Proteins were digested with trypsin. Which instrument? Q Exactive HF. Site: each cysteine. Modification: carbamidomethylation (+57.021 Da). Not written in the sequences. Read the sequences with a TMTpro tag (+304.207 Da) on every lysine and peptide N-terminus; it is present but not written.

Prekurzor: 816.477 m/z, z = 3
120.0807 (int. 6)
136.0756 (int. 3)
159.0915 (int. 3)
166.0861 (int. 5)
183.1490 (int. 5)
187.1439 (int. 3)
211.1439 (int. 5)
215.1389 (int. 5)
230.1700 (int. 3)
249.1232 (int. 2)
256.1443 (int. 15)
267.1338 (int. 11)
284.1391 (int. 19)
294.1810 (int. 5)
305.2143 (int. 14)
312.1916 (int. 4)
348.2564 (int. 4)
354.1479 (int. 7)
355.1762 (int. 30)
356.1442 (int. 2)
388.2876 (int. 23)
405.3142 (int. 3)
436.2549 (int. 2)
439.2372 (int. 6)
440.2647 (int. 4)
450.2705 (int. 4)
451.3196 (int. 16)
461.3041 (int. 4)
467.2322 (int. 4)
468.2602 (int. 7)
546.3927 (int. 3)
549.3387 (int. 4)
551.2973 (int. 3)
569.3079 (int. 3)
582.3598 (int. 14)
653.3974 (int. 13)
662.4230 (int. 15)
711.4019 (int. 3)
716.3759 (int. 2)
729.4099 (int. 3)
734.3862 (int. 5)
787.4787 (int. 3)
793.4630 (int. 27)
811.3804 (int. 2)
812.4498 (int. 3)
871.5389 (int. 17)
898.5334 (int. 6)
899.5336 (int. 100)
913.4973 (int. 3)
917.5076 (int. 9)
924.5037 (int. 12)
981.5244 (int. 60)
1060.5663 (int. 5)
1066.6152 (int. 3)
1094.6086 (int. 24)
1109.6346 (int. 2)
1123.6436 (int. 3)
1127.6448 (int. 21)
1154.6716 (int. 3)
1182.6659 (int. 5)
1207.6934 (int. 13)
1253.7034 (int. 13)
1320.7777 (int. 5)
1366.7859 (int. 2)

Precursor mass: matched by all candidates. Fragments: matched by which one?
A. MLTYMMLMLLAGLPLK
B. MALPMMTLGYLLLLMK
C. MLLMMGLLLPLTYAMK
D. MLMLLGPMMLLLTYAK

Option C, MLLMMGLLLPLTYAMK.

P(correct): 0.99
Assignments: y1 +K (451.3196), y2 +M (582.3598), y3 +A (653.3974), y5 +TY (917.5076), y7 +PL (1127.6448), b1 +M (436.2549), b2 +L (549.3387), b3 +L (662.4230), b4 +M (793.4630), b5 +M (924.5037), b6 +G (981.5244), b7 +L (1094.6086), b8 +L (1207.6934), b9 +L (1320.7777), y7-H2O (1109.6346), a7 (1066.6152), int PLT-H2O (294.1810), int PLT (312.1916), immonium Y (136.0756), intact tag (305.2143)